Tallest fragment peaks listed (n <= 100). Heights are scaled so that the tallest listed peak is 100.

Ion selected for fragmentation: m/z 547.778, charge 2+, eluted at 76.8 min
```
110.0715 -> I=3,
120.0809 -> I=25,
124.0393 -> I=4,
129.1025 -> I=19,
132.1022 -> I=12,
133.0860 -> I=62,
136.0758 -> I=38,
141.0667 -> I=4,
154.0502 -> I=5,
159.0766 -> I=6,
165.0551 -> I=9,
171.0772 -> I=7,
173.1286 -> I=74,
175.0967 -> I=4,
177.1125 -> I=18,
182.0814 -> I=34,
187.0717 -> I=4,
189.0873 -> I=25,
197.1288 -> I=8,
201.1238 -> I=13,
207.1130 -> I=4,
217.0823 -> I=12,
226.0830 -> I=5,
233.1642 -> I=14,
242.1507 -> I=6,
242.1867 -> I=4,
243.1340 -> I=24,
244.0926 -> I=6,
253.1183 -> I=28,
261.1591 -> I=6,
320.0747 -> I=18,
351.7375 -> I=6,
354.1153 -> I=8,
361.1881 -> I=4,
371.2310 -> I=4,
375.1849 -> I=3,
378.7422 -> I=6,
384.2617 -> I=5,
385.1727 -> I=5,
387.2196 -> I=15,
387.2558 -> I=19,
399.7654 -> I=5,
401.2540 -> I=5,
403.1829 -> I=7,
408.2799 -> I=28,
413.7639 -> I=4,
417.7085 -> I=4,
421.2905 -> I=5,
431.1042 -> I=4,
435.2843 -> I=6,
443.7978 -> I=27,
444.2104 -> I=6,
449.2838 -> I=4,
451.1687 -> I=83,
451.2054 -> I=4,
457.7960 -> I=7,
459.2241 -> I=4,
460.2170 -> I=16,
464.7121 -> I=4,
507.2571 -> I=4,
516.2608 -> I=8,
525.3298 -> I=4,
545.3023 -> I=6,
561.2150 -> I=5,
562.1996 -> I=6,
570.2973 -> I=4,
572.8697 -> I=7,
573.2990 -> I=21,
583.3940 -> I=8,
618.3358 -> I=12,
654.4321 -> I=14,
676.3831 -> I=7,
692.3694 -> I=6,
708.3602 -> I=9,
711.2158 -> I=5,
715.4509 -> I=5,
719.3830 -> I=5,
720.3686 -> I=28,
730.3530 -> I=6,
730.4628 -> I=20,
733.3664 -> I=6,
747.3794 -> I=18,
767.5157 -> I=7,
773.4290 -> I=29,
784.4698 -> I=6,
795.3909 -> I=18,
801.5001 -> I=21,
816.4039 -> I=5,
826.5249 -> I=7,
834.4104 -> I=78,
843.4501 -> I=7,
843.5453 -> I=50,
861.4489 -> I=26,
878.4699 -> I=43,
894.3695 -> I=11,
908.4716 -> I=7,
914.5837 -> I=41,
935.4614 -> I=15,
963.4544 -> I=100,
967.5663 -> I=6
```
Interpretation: SESRIFNEL (99%)
Modifications: none
Elemental formula: C47H75N13O17
Monoisotopic mass: 1093.5404 Da
From protein: Centromere protein K (CENPK, Q9BS16)
Position in protein: 154-162
Organism: Homo sapiens
Peak annotations: 120.0809 = Imm-F | 132.1022 = y1 | 189.0873 = a2 | 217.0823 = b2 | 243.1340 = y2-18 | 375.1849 = y3 | 387.2196 = y6-18^2 | 417.7085 = b7^2 | 460.2170 = b4 | 545.3023 = a5 | 573.2990 = b5 | 692.3694 = a6 | 720.3686 = b6 | 773.4290 = y6-18 | 816.4039 = b7-18 | 834.4104 = b7 | 861.4489 = y7-17 | 878.4699 = y7 | 935.4614 = a8 | 963.4544 = b8
Apparently also in the isolation window: KLKNVFLAY, charge 2, m/z 548.33; its peaks: 182.0814 = y1 | 242.1867 = b2 | 253.1183 = y2 | 583.3940 = b5 | 730.4628 = b6 | 843.5453 = b7 | 914.5837 = b8 | 967.5663 = y8

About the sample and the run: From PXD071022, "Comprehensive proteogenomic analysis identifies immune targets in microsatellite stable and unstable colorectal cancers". This sample is of Homo sapiens origin. Experimental condition: material: primary tumor tissue (colon); clinical group: colorectal adenocarcinoma; extract: HLA class I peptides (W6/32 immunoprecipitation). Data were acquired on peptides that had not been treated with a protease. Data were collected on Orbitrap Ascend.